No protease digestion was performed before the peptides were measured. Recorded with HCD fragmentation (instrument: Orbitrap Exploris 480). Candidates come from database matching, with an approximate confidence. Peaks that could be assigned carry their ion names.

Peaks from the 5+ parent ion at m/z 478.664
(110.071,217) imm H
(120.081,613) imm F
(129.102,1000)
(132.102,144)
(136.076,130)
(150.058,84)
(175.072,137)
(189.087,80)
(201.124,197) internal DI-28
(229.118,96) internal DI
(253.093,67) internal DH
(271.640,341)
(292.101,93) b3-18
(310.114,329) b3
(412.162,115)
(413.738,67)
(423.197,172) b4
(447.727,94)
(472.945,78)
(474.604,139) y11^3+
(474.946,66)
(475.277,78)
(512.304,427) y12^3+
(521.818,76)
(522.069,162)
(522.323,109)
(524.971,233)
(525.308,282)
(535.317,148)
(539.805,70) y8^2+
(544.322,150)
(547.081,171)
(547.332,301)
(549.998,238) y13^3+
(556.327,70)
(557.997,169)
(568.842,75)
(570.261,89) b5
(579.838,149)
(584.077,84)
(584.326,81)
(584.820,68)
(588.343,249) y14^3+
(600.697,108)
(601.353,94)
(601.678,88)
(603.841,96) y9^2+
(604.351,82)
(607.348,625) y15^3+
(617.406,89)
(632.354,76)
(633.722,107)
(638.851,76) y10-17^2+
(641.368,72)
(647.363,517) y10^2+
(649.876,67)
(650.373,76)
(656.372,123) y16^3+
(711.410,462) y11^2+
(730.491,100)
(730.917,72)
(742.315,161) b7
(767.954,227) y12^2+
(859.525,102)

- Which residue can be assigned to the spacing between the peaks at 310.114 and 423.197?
  Peak-to-peak difference 113.083; matches leucine or isoleucine (L/I), residue mass 113.084.

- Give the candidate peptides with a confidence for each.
  GDHIFGDILKSKKRQGWRTF
ID confidence: confident, 99%

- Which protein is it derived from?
  Cytosolic purine 5'-nucleotidase (NT5C2, P49902, Homo sapiens), residues 350 to 369.